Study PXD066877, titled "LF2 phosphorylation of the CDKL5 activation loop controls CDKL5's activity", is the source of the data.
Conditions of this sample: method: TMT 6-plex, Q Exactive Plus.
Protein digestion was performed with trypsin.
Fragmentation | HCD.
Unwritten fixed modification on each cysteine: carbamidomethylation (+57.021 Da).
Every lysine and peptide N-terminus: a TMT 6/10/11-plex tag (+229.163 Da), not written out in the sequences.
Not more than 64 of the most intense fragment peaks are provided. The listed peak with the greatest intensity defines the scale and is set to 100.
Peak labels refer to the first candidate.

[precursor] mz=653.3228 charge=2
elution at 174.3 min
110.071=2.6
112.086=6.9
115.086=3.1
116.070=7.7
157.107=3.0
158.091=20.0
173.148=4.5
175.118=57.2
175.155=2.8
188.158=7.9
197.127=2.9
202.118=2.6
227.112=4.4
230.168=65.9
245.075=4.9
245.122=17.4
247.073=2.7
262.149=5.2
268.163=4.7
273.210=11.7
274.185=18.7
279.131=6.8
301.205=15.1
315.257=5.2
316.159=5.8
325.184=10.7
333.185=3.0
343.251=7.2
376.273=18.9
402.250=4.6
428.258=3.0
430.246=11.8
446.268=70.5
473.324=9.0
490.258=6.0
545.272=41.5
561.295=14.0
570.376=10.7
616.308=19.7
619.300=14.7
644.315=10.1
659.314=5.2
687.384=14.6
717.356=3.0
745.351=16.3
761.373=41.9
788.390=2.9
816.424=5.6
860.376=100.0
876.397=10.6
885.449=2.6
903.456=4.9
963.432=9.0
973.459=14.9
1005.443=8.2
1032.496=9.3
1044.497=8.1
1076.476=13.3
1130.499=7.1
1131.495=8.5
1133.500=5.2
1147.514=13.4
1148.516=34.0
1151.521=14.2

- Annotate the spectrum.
  * 175.12 = y1
* 262.15 = y2
* 333.19 = y3
* 446.27 = y4
* 561.30 = y5
* 761.37 = y7
* 876.40 = y8
* 1005.44 = y9
* 301.21 = b1
* 430.25 = b2
* 545.27 = b3
* 616.31 = b4
* 745.35 = b5
* 860.38 = b6
* 973.46 = b7
* 1044.50 = b8
* 157.11 = y1-H2O
* 158.09 = y1-NH3
* 245.12 = y2-NH3
* 316.16 = y3-NH3
* 428.26 = y4-H2O
* 273.21 = a1
* 402.25 = a2
* 717.36 = a5
* 644.32 = prec-H2O^2
* 245.08 = int ED
* 112.09 = immonium R-NH3
* 230.17 = intact tag

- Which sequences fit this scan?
  AEDAEDLASR 90%

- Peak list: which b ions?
  b1, b2, b3, b4, b5, b6, b7 and b8.

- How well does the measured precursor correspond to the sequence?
  -7.7 ppm, based on a calculated m/z of 653.3278.

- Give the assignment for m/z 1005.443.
  The m/z 1005.443 peak is y9, meaning the last 9 residues (EDAEDLASR), charge 1+.